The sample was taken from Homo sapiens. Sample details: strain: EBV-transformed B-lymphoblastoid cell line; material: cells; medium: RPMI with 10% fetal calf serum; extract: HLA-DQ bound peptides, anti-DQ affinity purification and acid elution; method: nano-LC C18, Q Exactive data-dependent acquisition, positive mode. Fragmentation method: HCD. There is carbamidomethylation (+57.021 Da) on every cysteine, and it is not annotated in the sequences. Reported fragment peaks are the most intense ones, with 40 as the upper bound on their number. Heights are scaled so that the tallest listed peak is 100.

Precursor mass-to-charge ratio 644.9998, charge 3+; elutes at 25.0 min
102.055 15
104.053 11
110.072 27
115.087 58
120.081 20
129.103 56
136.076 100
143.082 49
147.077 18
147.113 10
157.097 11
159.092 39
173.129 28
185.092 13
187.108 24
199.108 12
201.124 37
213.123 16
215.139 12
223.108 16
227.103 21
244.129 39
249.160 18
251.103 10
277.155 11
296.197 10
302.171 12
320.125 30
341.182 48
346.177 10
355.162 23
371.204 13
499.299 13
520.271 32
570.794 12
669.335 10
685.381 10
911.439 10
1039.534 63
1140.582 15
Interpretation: AASSYLSLTPEQWKSHK (fairly confident)
Molecular formula: C87H133N23O27
Explained intensity: 74%
Protein match: Immunoglobulin lambda constant 3 (IGLC3, P0DOY3)
Location: 67-83
Protein's organism: Homo sapiens
Measured neutral mass: 1931.978 Da
Residues the ladder does not order: S3-L8, P10-Q12, S15-H16
Peak assignments:
102.055 15 imm E
104.053 11 unassigned
110.072 27 imm H
115.087 58 a2
120.081 20 unassigned
129.103 56 y1-H2O
136.076 100 imm Y
143.082 49 b2
147.077 18 unassigned
147.113 10 y1
157.097 11 unassigned
159.092 39 imm W
173.129 28 int LS-CO
185.092 13 unassigned
187.108 24 unassigned
199.108 12 int TP
201.124 37 int LS
213.123 16 unassigned
215.139 12 int LT
223.108 16 int SY-CO
227.103 21 int PE
244.129 39 unassigned
249.160 18 int YL-CO
251.103 10 int SY
277.155 11 int YL
296.197 10 unassigned
302.171 12 int SLT
320.125 30 unassigned
341.182 48 unassigned
346.177 10 unassigned
355.162 23 int PEQ
371.204 13 y3
499.299 13 y4
520.271 32 y8++
570.794 12 y9++
669.335 10 int PEQWK
685.381 10 y5
911.439 10 unassigned
1039.534 63 y8
1140.582 15 y9